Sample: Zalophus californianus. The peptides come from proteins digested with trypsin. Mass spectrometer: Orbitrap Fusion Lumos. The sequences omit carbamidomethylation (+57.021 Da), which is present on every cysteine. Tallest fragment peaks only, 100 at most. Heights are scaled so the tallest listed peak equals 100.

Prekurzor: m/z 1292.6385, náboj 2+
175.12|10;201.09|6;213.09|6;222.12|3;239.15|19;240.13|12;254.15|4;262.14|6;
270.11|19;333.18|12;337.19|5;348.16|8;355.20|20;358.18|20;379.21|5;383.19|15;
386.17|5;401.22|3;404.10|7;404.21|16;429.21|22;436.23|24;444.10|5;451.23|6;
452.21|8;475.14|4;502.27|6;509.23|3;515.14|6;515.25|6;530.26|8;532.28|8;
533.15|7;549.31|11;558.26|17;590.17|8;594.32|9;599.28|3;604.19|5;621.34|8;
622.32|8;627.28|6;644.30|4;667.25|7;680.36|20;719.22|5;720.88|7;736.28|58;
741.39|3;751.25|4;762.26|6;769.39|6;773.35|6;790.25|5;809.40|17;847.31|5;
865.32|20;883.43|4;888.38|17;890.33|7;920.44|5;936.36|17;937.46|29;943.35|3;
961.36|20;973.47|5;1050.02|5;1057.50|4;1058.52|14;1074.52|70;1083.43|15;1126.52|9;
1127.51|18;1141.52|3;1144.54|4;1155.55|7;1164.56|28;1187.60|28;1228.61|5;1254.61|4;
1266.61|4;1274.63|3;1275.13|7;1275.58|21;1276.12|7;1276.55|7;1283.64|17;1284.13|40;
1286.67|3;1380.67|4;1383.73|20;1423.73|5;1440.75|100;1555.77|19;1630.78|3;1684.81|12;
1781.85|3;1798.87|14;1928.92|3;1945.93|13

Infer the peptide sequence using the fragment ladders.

With m/z 1292.6385 and charge 2+, the precursor has a neutral mass of 2583.262 Da.

y series (read from the C-terminus; start 19.018, water plus a proton):
y1 175.12: +156.10 = R
y3 379.21: +204.09 = possibly F + G
y4 436.23: +57.02 = G
y5 549.31: +113.08 = L/I
y6 680.36: +131.05 = M
y7 809.40: +129.04 = E
y8 937.46: +128.06 = Q
y9 1074.52: +137.06 = H
y10 1187.60: +113.08 = L/I
y11 1286.67: +99.07 = V
y12 1383.73: +97.06 = P
y13 1440.75: +57.02 = G
y14 1555.77: +115.02 = D
y15 1684.81: +129.04 = E
y16 1798.87: +114.06 = N
y17 1945.93: +147.06 = F
MH+ minus the last y ion: 638.34 = a gap, not read here

Putting the steps together: [638.34 Da]FNEDGPVLHQEMLG[204.09 Da]R. This is not a full sequence. I and L are not distinguished.

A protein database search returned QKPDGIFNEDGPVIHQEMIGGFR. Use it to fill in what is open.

638.34: QKPDGI, 638.339 by calculation
204.09: GF, 204.090 by calculation
Its calculated mass is 2583.254 Da, and the precursor gives 2583.262.

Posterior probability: 99%
Labelled peaks:
m/z 1440.75: y13
m/z 1074.52: y9
m/z 1284.13: prec-NH3(2+)
m/z 937.46: y8
m/z 1187.60: y10
m/z 1164.56: y21(2+)
m/z 436.23: y4
m/z 1383.73: y12
m/z 680.36: y6
m/z 1555.77: y14
m/z 239.15: b2-H2O
m/z 270.11: internal-PDG
m/z 1127.51: b10-NH3
m/z 1283.64: prec-H2O(2+)
m/z 809.40: y7
m/z 383.19: internal-PDGI
m/z 1058.52: y19(2+)
m/z 1798.87: y16
m/z 1945.93: y17
m/z 240.13: b2-NH3
m/z 1684.81: y15
m/z 549.31: y5
m/z 175.12: y1
m/z 1126.52: b10-H2O
m/z 622.32: b6-NH3
m/z 452.21: b4-NH3
m/z 530.26: internal-PDGIF
m/z 621.34: b6-H2O
m/z 1155.55: y21-H2O(2+)
m/z 720.88: y13(2+)
m/z 769.39: b7-NH3
m/z 213.09: internal-PD
m/z 451.23: b4-H2O
m/z 337.19: b3-NH3
m/z 1228.61: y22(2+)
m/z 973.47: y17(2+)
m/z 920.44: y8-NH3
m/z 1423.73: y13-NH3
m/z 379.21: y3
m/z 1057.50: y9-NH3
m/z 883.43: b8-NH3
m/z 1144.54: b10
m/z 644.30: internal-PDGIFN
m/z 254.15: internal-GPV
m/z 1781.85: y16-NH3
m/z 1630.78: b15-NH3
m/z 1928.92: y17-NH3
m/z 509.23: b5-NH3
m/z 1286.67: y11